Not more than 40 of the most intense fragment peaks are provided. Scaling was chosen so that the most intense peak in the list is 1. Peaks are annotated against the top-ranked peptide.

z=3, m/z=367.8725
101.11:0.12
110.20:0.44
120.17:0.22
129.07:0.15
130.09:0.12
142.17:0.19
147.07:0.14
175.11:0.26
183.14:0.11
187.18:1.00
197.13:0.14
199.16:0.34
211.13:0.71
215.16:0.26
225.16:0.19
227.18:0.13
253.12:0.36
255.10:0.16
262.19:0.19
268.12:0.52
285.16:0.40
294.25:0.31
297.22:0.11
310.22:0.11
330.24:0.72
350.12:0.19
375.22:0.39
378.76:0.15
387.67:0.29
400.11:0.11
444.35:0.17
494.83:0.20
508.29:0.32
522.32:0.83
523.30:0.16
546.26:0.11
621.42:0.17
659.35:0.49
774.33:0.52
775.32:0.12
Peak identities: 175.11 y1 +R, 262.19 y2 +S, 375.22 y3 +L, 522.32 y4 +F, 659.35 y5 +H, 330.24 y5^2, 774.33 y6 +D, 387.67 y6^2, 444.35 y7^2 +L, 494.83 y8^2 +T, 215.16 b2 +LT, 378.76 y6-H2O^2, 197.13 b2-H2O, 310.22 b3-H2O, 187.18 a2, 110.20 imm. H, 120.17 imm. F, 523.30 y4 isotope, 775.32 y6 isotope
Top candidate: LTLDHFLSR
Confidence: 99%
Modifications: none | Calculated monoisotopic mass: 1100.5978 Da | Share of listed intensity explained: 57% | Cleavages seen: 8 of 8 | Neutral mass: 1100.596 Da | Order not fixed by the main ion series: none

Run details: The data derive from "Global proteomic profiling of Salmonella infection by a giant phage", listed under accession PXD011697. This sample is of Salmonella phage SPN3US origin. The sample: material: cells; medium: M9CA medium with glucose. Protein digestion was performed with trypsin. Recorded on Orbitrap Fusion Lumos. Fragment tolerance: 0.5 m/z.